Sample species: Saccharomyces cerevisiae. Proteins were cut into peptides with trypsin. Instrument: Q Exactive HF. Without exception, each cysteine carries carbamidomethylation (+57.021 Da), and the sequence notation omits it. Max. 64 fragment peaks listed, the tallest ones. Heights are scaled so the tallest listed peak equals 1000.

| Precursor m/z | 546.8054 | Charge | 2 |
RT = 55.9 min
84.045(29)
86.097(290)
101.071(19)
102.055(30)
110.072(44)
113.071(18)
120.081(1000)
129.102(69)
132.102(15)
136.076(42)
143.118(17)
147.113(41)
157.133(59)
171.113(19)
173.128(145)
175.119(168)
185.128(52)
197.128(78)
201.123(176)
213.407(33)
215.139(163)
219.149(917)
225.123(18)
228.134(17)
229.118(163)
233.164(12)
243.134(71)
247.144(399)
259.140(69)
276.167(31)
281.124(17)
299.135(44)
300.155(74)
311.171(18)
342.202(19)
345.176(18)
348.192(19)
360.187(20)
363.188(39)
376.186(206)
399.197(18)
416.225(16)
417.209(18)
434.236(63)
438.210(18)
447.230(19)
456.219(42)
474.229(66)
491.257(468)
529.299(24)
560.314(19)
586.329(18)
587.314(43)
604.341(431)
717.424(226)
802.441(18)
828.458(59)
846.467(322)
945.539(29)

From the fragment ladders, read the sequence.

The precursor at m/z 546.8054, charge 2+, has a neutral mass of 1091.596 Da.

We read the y series from the C-terminus, starting from water plus a proton (19.018):
y1 175.119: +156.101 = R
y2 276.167: +101.048 = T
y4 434.236: +158.069 = a mass that would fit A + S, or G + T
y5 491.257: +57.021 = G
y6 604.341: +113.084 = L/I
y7 717.424: +113.083 = L/I
y8 846.467: +129.043 = E
y9 945.539: +99.072 = V
Subtracting the last y ion from MH+: 147.06 = F

b ladder, read from the N-terminal end, beginning with a proton (1.007):
b2 247.144: +246.137 = a mass that would fit F + V
b3 376.186: +129.042 = E

Result: FVELLG[158.069 Da]TR, incomplete where a mass is shown. L is written for L/I.

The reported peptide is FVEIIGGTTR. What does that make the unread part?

158.069: GT, 158.069 by calculation
Its calculated mass is 1091.598 Da, and the precursor gives 1091.596.

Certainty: 0.99
Assignments: 120.081 -> Imm-F; 219.149 -> a2; 491.257 -> y5; 604.341 -> y6; 247.144 -> b2; 846.467 -> y8; 86.097 -> Imm-L/I; 717.424 -> y7; 376.186 -> b3; 201.123 -> internal-VE-CO; 175.119 -> y1; 229.118 -> internal-VE; 215.139 -> internal-EI-CO; 243.134 -> internal-EI; 259.140 -> y2-NH3; 474.229 -> y5-NH3; 434.236 -> y4; 828.458 -> y8-H2O; 587.314 -> y6-NH3; 276.167 -> y2; 102.055 -> Imm-E; 945.539 -> y9; 84.045 -> Imm-E-H2O; 360.187 -> y3-NH3; 342.202 -> internal-VEI; 348.192 -> a3; 171.113 -> internal-IG; 225.123 -> internal-EI-H2O; 586.329 -> y6-H2O; 417.209 -> y4-NH3; 143.118 -> internal-IG-CO; 228.134 -> internal-IGG; 416.225 -> y4-H2O